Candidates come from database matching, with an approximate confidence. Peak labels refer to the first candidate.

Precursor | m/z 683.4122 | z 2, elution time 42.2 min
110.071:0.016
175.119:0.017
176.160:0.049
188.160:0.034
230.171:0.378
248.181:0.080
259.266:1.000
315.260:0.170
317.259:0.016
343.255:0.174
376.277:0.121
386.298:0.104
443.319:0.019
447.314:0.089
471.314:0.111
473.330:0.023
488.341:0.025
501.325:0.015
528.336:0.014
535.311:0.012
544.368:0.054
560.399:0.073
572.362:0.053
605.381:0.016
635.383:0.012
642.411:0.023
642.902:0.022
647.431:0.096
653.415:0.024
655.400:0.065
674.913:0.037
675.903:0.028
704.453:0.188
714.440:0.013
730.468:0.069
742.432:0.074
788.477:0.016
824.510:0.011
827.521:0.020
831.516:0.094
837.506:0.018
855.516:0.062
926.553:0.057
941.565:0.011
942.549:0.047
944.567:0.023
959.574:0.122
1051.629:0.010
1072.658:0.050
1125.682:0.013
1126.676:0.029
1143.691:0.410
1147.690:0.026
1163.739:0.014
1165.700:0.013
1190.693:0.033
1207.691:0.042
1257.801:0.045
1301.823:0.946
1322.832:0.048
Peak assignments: 376.28 [y1], 447.31 [y2], 560.40 [y3], 647.43 [y4], 343.26 [b1], 471.31 [b2], 572.36 [b3], 730.47 [y5-64], 831.52 [y6-64], 959.57 [y7-64], 655.40 [b4-64], 742.43 [b5-64], 855.52 [b6-64], 926.55 [b7-64], 315.26 [a1], 443.32 [a2], 544.37 [a3], 230.17 [whole tag]
Putative peptide: (tmt)-IQTM(ox)SLAK(tmt) (99%)
Modifications: a TMT 6/10/11-plex tag on the N-terminus, oxidation on M4 and a TMT 6/10/11-plex tag on K8; Formula: C54[13C]8H110N12[15N]2O17S; Calculated monoisotopic mass: 1364.8103 Da; Precursor mass error: -0.3 ppm; Cleavages seen: 7 of 7; Taxon: Bacillus subtilis; Precursor neutral mass: 1364.810 Da; Order not shown by the fragments: none

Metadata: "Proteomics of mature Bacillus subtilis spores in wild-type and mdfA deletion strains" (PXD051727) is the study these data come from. Derived from Bacillus subtilis PY79. The enzyme used for digestion was trypsin. The data come from Orbitrap Fusion.